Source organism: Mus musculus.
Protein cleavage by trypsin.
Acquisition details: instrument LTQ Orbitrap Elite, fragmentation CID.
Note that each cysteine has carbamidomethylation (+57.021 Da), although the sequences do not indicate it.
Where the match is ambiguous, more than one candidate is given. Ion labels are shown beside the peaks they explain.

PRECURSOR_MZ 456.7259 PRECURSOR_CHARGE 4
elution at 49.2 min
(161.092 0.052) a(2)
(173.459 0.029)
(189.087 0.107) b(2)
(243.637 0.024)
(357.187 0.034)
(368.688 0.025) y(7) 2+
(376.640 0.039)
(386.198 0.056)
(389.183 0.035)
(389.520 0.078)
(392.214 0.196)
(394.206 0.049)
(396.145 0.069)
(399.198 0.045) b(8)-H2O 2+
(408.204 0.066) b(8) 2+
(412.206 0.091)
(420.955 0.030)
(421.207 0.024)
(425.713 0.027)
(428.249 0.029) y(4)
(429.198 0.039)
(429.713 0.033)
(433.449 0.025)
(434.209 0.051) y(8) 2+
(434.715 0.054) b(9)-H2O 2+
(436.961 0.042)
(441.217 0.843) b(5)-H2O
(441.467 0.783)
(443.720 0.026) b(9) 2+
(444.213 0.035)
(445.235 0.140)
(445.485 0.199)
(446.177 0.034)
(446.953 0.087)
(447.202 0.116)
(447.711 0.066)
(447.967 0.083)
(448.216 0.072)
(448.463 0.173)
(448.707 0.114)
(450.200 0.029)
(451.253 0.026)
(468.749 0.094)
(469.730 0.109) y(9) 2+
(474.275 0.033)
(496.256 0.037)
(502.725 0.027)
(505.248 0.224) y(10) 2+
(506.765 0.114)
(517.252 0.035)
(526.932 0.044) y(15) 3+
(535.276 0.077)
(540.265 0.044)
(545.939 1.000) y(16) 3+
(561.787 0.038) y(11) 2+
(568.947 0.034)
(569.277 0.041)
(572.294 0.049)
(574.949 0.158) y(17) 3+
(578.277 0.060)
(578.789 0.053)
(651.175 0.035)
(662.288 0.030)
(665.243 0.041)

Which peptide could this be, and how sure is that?
TSGGRNELAAMGNHPSPK, confident, 99%

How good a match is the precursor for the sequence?
Computed m/z 456.7259, giving 0.0 ppm error.

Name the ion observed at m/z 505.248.
m/z 505.248, ion y(10) 2+, the last 10 residues (AAMGNHPSPK), charge 2+.

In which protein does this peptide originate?
Mitogen-activated protein kinase kinase kinase 13 (Map3k13, Q1HKZ5), residues 23 to 40.